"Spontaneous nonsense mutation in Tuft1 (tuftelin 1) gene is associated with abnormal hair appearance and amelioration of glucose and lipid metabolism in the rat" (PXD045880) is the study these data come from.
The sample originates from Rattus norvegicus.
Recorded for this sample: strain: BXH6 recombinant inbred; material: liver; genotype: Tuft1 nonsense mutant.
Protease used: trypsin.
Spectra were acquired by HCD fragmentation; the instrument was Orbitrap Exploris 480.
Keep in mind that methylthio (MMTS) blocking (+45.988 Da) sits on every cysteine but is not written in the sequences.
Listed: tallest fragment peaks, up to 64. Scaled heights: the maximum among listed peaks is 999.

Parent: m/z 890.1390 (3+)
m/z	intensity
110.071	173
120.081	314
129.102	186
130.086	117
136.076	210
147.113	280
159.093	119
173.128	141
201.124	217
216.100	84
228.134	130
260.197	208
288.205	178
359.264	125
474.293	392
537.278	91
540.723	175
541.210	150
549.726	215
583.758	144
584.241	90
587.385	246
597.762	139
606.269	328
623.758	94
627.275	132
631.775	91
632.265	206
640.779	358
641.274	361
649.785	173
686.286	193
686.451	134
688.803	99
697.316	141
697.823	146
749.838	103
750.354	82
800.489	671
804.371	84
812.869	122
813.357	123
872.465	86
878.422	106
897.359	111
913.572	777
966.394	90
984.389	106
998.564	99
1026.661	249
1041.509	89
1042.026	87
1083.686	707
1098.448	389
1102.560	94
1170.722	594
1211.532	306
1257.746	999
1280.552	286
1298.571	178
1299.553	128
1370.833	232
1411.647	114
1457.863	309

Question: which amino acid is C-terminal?
Lysine (K)

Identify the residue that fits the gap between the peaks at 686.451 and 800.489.
The two peaks differ by 114.038; this matches asparagine (N), residue mass 114.043.

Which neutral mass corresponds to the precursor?
2667.395 Da, where the mass equals 3 times (m/z − 1.00728).

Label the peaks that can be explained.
{"y1 +K": 147.11, "y2 +L": 260.20, "y3 +V": 359.26, "y4 +D": 474.29, "y5 +L": 587.39, "y6 +V": 686.45, "y7 +N": 800.49, "y8 +L": 913.57, "y9 +L": 1026.66, "y10 +G": 1083.69, "y11 +S": 1170.72, "y12 +S": 1257.75, "y13 +L": 1370.83, "y14 +S": 1457.86, "b3 +GAS": 216.10, "b6 +IAH": 537.28, "b7 +C": 686.29, "b9 +PN": 897.36, "b10 +S": 984.39, "b11 +N": 1098.45, "b11^2+": 549.73, "b12 +L": 1211.53, "b12^2+": 606.27, "b13 +S": 1298.57, "b13^2+": 649.79, "b14 +L": 1411.65, "b15^2+ +S": 749.84, "b18^2+ +SGL": 878.42, "b21^2+ +LNV": 1041.51, "y1-H2O": 129.10, "y1-NH3": 130.09, "b10-H2O": 966.39, "b11-H2O^2+": 540.72, "b11-NH3^2+": 541.21, "b12-NH3^2+": 597.76, "b13-H2O": 1280.55, "b13-H2O^2+": 640.78, "b13-NH3^2+": 641.27, "b14-H2O^2+": 697.32, "b14-NH3^2+": 697.82, "b17-H2O^2+": 812.87, "b17-NH3^2+": 813.36, "internal-SI-CO": 173.13, "internal-SI": 201.12, "internal-NL": 228.13, "imm. H": 110.07}

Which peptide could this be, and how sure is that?
GASIAHCPNSNLSLSSGLLNVLDVLK
Posterior probability: 99%

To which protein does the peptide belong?
Guanine deaminase (Gda, Q9WTT6), residues 295 to 320.